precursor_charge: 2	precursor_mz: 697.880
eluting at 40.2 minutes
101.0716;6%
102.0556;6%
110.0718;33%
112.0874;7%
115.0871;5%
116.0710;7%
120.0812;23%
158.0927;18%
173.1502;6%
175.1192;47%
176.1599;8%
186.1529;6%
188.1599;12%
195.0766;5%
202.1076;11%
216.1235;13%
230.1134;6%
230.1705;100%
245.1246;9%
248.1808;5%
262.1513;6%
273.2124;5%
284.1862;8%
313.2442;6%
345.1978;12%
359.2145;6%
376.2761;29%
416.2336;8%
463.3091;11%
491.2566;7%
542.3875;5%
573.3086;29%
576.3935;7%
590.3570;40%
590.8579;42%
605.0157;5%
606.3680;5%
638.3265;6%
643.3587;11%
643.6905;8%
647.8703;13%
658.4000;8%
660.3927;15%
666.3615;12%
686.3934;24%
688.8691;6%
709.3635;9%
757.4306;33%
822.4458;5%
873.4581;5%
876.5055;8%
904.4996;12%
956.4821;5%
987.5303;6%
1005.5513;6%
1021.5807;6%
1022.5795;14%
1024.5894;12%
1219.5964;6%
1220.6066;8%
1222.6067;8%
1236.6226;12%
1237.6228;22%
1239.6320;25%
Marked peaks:
- 175.1192: y1 +R
- 262.1513: y2 +S
- 491.2566: y4 +TQ
- 638.3265: y5 +F
- 709.3635: y6 +A
- 822.4458: y7 +L
- 345.1978: b1 +[TMT6plex]-D
- 573.3086: b2 +K[Succinyl]
- 686.3934: b3 +L
- 757.4306: b4 +A
- 904.4996: b5 +F
- 1005.5513: b6 +T
- 158.0927: y1-NH3
- 245.1246: y2-NH3
- 987.5303: b6-H2O
- 658.4000: a3
- 876.5055: a5
- 688.8691: precursor-H2O(2+)
- 101.0716: Q immonium
- 112.0874: R-NH3 immonium
- 120.0812: F immonium
- 230.1705: intact tag
Peptide call: [TMT6plex]-DK[Succinyl]LAFTQSR - good
Modifications: a TMT 6/10/11-plex tag on the N-terminus and succinylation on K2
Molecular formula: C58[13C]4H100N15[15N]O20
Share of listed intensity explained: 45%
Bond coverage: 8 of 8
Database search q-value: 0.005
Precursor neutral mass: 1393.745 Da

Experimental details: In terms of species, the sample is from Mus musculus. Conditions of this sample: strain: C57BL/6 background; material: tibialis anterior muscle; health: mixed: healthy and Duchenne muscular dystrophy models; time: 16 weeks of age; multiplexed genotypes: wild type, mdx, mdx52 (3 mice each); fraction: IEF fraction 35. Protease for the digest: trypsin. Fragmentation: HCD; instrument: Q Exactive.